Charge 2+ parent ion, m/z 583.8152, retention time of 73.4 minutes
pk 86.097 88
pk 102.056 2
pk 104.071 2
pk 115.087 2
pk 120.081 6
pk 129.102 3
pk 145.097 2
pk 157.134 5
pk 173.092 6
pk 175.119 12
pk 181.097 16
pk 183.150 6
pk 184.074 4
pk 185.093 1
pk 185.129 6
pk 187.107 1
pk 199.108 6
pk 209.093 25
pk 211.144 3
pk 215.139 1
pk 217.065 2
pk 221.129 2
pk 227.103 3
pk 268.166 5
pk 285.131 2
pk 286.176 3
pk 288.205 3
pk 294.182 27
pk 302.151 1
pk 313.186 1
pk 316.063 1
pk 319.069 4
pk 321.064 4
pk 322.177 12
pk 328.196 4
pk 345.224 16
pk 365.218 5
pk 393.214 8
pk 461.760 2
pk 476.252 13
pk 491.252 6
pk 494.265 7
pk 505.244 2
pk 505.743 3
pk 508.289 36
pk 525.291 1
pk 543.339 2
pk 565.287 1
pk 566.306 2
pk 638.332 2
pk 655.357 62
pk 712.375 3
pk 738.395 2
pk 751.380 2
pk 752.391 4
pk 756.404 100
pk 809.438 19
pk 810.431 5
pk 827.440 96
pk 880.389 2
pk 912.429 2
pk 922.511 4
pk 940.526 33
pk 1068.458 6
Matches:
1. EPIATFYGLR (prob. 99%)
Mods: none; Formula: C55H83N13O15; Calculated monoisotopic mass: 1165.6132 Da; Error: +2.3 ppm; Intensity explained: 81%; Bond coverage: 8 of 9; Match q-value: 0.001; Species: Homo sapiens; Observed mass: 1165.616 Da; Order taken from the database: E1-P2
Ion assignments:
pk 86.097 88 Imm-L/I
pk 102.056 2 a1+
pk 104.071 2 ?
pk 115.087 2 ?
pk 120.081 6 Imm-F
pk 129.102 3 ?
pk 145.097 2 int AT-CO
pk 157.134 5 int IA-CO
pk 173.092 6 int AT
pk 175.119 12 y1+
pk 181.097 16 ?
pk 183.150 6 int PI-CO
pk 184.074 4 ?
pk 185.093 1 ?
pk 185.129 6 int IA
pk 187.107 1 ?
pk 199.108 6 a2+
pk 209.093 25 b2-H2O+
pk 211.144 3 int PI
pk 215.139 1 ?
pk 217.065 2 ?
pk 221.129 2 ?
pk 227.103 3 b2+
pk 268.166 5 int IAT-H2O
pk 285.131 2 ?
pk 286.176 3 int IAT
pk 288.205 3 y2+
pk 294.182 27 ?
pk 302.151 1 ?
pk 313.186 1 ?
pk 316.063 1 ?
pk 319.069 4 ?
pk 321.064 4 ?
pk 322.177 12 b3-H2O+
pk 328.196 4 y3-NH3+
pk 345.224 16 y3+
pk 365.218 5 ?
pk 393.214 8 b4-H2O+
pk 461.760 2 y8-H2O++
pk 476.252 13 ?
pk 491.252 6 ?
pk 494.265 7 b5-H2O+
pk 505.244 2 ?
pk 505.743 3 ?
pk 508.289 36 y4+
pk 525.291 1 ?
pk 543.339 2 ?
pk 565.287 1 ?
pk 566.306 2 ?
pk 638.332 2 y5-NH3+
pk 655.357 62 y5+
pk 712.375 3 ?
pk 738.395 2 y6-H2O+
pk 751.380 2 ?
pk 752.391 4 ?
pk 756.404 100 y6+
pk 809.438 19 y7-H2O+
pk 810.431 5 ?
pk 827.440 96 y7+
pk 880.389 2 ?
pk 912.429 2 ?
pk 922.511 4 y8-H2O+
pk 940.526 33 y8+
pk 1068.458 6 ?

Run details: The origin of the sample is Homo sapiens. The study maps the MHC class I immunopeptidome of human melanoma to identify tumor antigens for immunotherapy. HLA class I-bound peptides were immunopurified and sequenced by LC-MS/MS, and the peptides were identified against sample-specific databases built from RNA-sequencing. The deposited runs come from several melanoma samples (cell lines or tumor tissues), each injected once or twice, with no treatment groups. Recorded for this sample: extract: MHC class I immunoprecipitated peptides. The analysis was done without digesting the sample with a protease. MS/MS acquired on orbitrap.